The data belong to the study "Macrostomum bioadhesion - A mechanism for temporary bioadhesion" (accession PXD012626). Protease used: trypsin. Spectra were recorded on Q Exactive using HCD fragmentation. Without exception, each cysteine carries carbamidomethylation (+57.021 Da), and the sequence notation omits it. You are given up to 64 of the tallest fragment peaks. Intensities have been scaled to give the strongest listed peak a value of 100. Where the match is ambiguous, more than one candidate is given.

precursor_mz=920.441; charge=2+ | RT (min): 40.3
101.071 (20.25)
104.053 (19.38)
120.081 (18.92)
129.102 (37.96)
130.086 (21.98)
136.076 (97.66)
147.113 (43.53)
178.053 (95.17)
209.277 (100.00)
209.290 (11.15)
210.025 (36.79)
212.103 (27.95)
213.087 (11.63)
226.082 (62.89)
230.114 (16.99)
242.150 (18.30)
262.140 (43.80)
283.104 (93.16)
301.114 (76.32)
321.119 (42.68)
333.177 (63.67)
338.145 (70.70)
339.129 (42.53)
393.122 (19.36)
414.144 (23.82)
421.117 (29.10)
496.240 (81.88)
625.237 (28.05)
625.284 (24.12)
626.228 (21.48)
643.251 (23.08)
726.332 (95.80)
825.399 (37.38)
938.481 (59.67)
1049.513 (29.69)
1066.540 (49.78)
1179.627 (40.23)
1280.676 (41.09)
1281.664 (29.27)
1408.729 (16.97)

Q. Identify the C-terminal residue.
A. It is lysine (K).

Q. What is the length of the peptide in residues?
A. Residues: 16.

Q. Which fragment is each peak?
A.
mz,ion
147.113,y(1) +K
262.140,y(2) +D
333.177,y(3) +A
496.240,y(4) +Y
625.284,y(5) +E
726.332,y(6) +T
825.399,y(7) +V
938.481,y(8) +L
1066.540,y(9) +Q
1179.627,y(10) +I
1280.676,y(11) +T
1408.729,y(12) +Q
301.114,b(3) +ENG
129.102,y(1)-H2O
130.086,y(1)-NH3
1049.513,y(9)-NH3
226.082,b(2)-H2O
283.104,b(3)-H2O
414.144,b(4)-H2O
643.251,b(6)-H2O
212.103,internal QT-H2O
230.114,internal QT
242.150,internal IQ
101.071,imm(Q)
104.053,imm(M)
136.076,imm(Y)

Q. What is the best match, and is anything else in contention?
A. ENGMQTIQLVTEYADK [0.99]

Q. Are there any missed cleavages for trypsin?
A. None.

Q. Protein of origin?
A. VWFA domain-containing protein (A0A1I8G8D6), residues 2865 to 2880 (shared; other genes: 2).

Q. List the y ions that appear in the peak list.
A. y1, y2, y3, y4, y5, y6, y7, y8, y9, y10, y11 and y12.